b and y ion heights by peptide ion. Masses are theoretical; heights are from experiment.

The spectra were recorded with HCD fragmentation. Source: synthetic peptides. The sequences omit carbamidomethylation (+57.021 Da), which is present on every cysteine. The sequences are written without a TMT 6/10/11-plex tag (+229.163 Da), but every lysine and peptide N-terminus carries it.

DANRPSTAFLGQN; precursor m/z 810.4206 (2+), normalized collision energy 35
m=133.061 i=22 "y1"
m=261.119 i=18 "y2"
m=318.141 i=14 "y3"
m=345.197 i=82 "b1"
m=416.234 i=19 "b2"
m=431.225 i=7 "y4"
m=435.735 i=6 "b6^2"
m=486.259 i=18 "b7^2"
m=521.778 i=56 "b8^2"
m=530.277 i=20 "b3"
m=578.293 i=4 "y5"
m=595.312 i=100 "b9^2"
m=651.854 i=48 "b10^2"
m=680.365 i=46 "b11^2"
m=686.378 i=17 "b4"
m=744.394 i=47 "b12^2"
m=870.463 i=1 "b6"
m=934.463 i=3 "y9"
m=971.511 i=4 "b7"
m=1042.548 i=9 "b8"
m=1090.564 i=2 "y10"
m=1189.616 i=14 "b9"
m=1204.607 i=4 "y11"
m=1275.644 i=21 "y12"
m=1302.700 i=8 "b10"
m=1359.722 i=9 "b11"

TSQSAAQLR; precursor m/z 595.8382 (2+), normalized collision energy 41
m=175.119 i=100 "y1"
m=288.203 i=7 "y2"
m=331.218 i=27 "b1"
m=418.250 i=8 "b2"
m=487.299 i=7 "y4"
m=546.308 i=30 "b3"
m=558.336 i=10 "y5"
m=633.341 i=48 "b4"
m=645.368 i=20 "y6"
m=704.378 i=64 "b5"
m=775.415 i=67 "b6"
m=860.458 i=54 "y8"
m=903.473 i=41 "b7"

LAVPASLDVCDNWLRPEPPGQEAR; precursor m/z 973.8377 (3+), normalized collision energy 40
m=175.119 i=24 "y1"
m=246.156 i=29 "y2"
m=252.132 i=2 "y4^2"
m=343.254 i=56 "b1"
m=375.199 i=2 "y3"
m=377.696 i=3 "y7^2"
m=414.291 i=100 "b2"
m=503.257 i=2 "y4"
m=513.360 i=49 "b3"
m=560.279 i=6 "y5"
m=568.794 i=1 "y10^2"
m=610.413 i=1 "b4"
m=657.331 i=6 "y6"
m=681.450 i=7 "b5"
m=718.376 i=2 "y12^2"
m=754.384 i=64 "y7"
m=768.482 i=5 "b6"
m=775.397 i=21 "y13^2"
m=832.911 i=1 "y14^2"
m=881.566 i=2 "b7"
m=883.427 i=2 "y8"
m=962.460 i=12 "y16^2"
m=980.480 i=29 "y9"
m=996.593 i=9 "b8"
m=1019.974 i=1 "y17^2"
m=1076.516 i=2 "y18^2"
m=1095.661 i=2 "b9"
m=1155.550 i=1 "y20^2"
m=1204.077 i=6 "y21^2"
m=1370.719 i=2 "b11"

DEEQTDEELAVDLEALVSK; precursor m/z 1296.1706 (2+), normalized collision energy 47
m=345.197 i=100 "b1"
m=376.276 i=34 "y1"
m=463.308 i=51 "y2"
m=474.240 i=65 "b2"
m=562.376 i=19 "y3"
m=603.282 i=59 "b3"
m=675.460 i=7 "y4"
m=731.341 i=39 "b4"
m=746.497 i=5 "y5"
m=832.389 i=16 "b5"
m=947.416 i=52 "b6"
m=988.624 i=2 "y7"
m=1076.458 i=22 "b7"
m=1205.501 i=28 "b8"
m=1318.585 i=6 "b9"
m=1389.622 i=2 "b10"

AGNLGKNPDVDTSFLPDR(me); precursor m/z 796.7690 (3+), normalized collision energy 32
m=120.081 i=4 "F immonium"
m=189.135 i=74 "y1"
m=301.207 i=11 "b1"
m=358.229 i=4 "b2"
m=401.214 i=13 "y3"
m=472.272 i=8 "b3"
m=500.321 i=21 "b6^2"
m=514.298 i=5 "y4"
m=557.343 i=62 "b7^2"
m=585.356 i=6 "b4"
m=605.869 i=5 "b8^2"
m=638.314 i=2 "y11^2"
m=642.377 i=3 "b5"
m=661.367 i=4 "y5"
m=663.383 i=100 "b9^2"
m=712.917 i=13 "b10^2"
m=748.399 i=5 "y6"
m=770.430 i=66 "b11^2"
m=820.954 i=6 "b12^2"
m=849.446 i=29 "y7"
m=864.470 i=11 "b13^2"
m=873.965 i=2 "y13^2"
m=902.476 i=6 "y14^2"
m=938.004 i=16 "b14^2"
m=959.018 i=2 "y15^2"
m=964.473 i=6 "y8"
m=994.546 i=17 "b15^2"
m=1016.039 i=2 "y16^2"
m=1044.550 i=6 "y17^2"
m=1063.542 i=17 "y9"
m=1100.586 i=15 "b17^2"
m=1113.678 i=2 "b7"
m=1178.569 i=2 "y10"
m=1275.622 i=11 "y11"
m=1389.664 i=3 "y12"